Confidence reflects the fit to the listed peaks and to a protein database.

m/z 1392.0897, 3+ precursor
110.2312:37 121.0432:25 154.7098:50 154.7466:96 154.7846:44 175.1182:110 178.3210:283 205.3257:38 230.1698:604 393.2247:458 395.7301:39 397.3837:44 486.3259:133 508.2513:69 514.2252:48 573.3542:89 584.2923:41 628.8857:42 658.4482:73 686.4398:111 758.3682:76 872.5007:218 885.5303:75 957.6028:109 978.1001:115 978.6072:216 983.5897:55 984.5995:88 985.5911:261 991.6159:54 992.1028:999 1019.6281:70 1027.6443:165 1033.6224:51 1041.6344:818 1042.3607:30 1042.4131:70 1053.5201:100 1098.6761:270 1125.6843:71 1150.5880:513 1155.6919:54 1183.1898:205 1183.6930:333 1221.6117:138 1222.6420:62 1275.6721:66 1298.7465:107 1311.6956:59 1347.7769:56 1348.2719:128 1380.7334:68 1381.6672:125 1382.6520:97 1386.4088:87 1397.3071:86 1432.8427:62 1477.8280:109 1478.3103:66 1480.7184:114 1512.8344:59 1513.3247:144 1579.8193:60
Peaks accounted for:
992.1028 b(15)++
1041.6344 b(16)++
230.1698 intact tag
1150.5880 y(10)
393.2247 y(3)
1183.6930 b(19)++ M+1
1098.6761 b(8)
985.5911 b(7)
872.5007 b(6)
1183.1898 b(19)++
1513.3247 b(25)++ M+1
1221.6117 y(11)
486.3259 b(2)
1348.2719 b(22)++ M+1
1381.6672 y(12)
1480.7184 y(13)
686.4398 b(4)
175.1182 y(1)
1053.5201 y(9)
573.3542 b(3)
1386.4088 prec-NH3+++
1397.3071 b(23)++
658.4482 a(4)
1125.6843 b(18)++
508.2513 y(4)
1579.8193 y(14)
1512.8344 b(25)++
1347.7769 b(22)++
983.5897 b(15)-NH3++
1155.6919 b(9)
628.8857 b(10)++
Best match: K(tmt)QSLGELIGTLNAAK(tmt)VPADTEVVC(cam)APPTAYIDFAR
Estimated confidence: 60%
Competing matches: (tmt)-KQSLGELIGTLNAAK(tmt)VPADTEVVC(cam)APPTAYIDFAR, probability 40%
The fragments leave the site open.
Protein: Triosephosphate isomerase (TPI1, P60174)
Residues: 19-53
Precursor neutral mass: 4173.247 Da

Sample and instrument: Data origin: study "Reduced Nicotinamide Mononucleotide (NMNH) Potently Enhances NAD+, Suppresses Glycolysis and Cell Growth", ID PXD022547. Species of origin: Homo sapiens. Sample details: material: cultured cells. The digesting enzyme was trypsin. Instrument: Orbitrap Fusion Lumos (fragmentation by HCD).